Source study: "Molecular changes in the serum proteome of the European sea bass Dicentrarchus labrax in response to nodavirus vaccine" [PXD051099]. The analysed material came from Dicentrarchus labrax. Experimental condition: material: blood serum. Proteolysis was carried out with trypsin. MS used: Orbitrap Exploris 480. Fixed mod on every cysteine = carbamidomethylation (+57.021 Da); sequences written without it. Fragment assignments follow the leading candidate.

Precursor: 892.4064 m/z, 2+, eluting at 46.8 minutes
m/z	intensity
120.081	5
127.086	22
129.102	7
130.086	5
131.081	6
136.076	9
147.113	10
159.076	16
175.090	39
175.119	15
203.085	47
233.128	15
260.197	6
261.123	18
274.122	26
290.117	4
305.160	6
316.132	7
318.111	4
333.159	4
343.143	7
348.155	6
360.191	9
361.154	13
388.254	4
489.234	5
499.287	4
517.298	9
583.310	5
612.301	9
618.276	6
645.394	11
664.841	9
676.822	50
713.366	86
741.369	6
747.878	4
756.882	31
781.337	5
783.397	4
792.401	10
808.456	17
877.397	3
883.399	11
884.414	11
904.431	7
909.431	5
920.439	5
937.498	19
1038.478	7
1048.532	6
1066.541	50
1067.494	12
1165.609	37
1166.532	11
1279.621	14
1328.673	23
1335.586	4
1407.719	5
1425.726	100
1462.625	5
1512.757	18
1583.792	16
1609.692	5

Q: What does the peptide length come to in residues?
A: Number of residues: 16.

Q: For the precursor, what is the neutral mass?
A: Result 1782.798 Da; calc: (m/z − 1.00728) × 2.

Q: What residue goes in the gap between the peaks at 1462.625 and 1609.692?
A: Observed 147.067, residue mass 147.068, matched to phenylalanine (F).

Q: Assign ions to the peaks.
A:
  175.119 y1 +R
  741.369 y7
  904.431 y8 +Y
  1067.494 y9 +Y
  612.301 y10++ +R
  676.822 y11++ +E
  159.076 b2 +SA
  1462.625 b14
  1609.692 b15 +F
  305.160 y2-NH3
  131.081 a2
  883.399 prec-H2O++
  120.081 immonium F
  136.076 immonium Y

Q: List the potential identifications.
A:
1) SASADERYYGYAGAFR [near certain]

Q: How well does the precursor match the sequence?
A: Theoretical m/z = 892.4054, thus error = +1.2 ppm.

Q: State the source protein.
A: Serotransferrin (A0A8C4EL87), residues 546 to 561 (shared; other genes: 6).

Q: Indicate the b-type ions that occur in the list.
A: b2, b14 and b15.